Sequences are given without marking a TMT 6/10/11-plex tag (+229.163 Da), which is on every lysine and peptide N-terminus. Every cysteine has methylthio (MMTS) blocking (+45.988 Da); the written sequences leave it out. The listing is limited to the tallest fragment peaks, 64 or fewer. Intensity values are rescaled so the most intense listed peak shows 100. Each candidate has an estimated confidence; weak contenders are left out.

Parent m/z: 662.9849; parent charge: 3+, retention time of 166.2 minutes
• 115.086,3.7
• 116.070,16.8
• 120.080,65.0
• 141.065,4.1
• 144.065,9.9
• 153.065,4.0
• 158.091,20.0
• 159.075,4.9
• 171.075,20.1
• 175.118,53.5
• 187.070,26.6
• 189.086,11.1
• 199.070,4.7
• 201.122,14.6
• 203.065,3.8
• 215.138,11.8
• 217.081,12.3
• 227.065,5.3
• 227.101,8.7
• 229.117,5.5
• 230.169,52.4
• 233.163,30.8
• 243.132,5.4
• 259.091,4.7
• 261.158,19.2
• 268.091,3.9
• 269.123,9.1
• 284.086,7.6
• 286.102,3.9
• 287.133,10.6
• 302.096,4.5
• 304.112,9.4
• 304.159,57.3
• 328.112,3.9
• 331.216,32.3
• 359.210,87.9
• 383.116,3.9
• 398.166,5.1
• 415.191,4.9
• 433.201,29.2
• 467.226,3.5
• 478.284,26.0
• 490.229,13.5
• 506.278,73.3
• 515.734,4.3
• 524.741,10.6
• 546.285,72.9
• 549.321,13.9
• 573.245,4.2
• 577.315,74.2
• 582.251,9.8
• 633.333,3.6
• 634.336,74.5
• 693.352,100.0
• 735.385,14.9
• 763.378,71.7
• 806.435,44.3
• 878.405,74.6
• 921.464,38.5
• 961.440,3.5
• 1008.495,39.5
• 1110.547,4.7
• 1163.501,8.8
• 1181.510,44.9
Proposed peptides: {"EFAGEDTSDLFLEER": "very high, 99%"}
Precursor mass error: -4.6 ppm
Matched intensity: 91%
Bond coverage: 14 of 14
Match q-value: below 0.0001
Neutral mass: 1985.933 Da
Order not fixed by the main ion series: none
Interpreted peaks:
  175.118 y1
  304.159 y2
  433.201 y3
  546.285 y4
  693.352 y5
  806.435 y6
  921.464 y7
  1008.495 y8
  359.210 b1
  506.278 b2
  577.315 b3
  634.336 b4
  763.378 b5
  878.405 b6
  1181.510 b9
  158.091 y1-NH3
  287.133 y2-NH3
  415.191 y3-H2O
  961.440 b7-H2O
  1163.501 b9-H2O
  331.216 a1
  478.284 a2
  549.321 a3
  735.385 a5
  159.075 internal GE-CO
  171.075 internal TS-H2O
  187.070 internal GE
  189.086 internal TS
  199.070 internal DT-H2O
  201.122 internal DL-CO
  203.065 internal SD
  215.138 internal LE-CO
  217.081 internal DT
  229.117 internal DL
  233.163 internal LF-CO
  243.132 internal LE
  259.091 internal EE
  261.158 internal LF
  284.086 internal GED-H2O
  286.102 internal DTS-H2O
  302.096 internal GED
  304.112 internal DTS
  120.080 imm F
  230.169 tag ion

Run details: Organisms in this study: Mus musculus and Rattus norvegicus. Digest: trypsin. The experiment used Q Exactive HF as its mass spectrometer.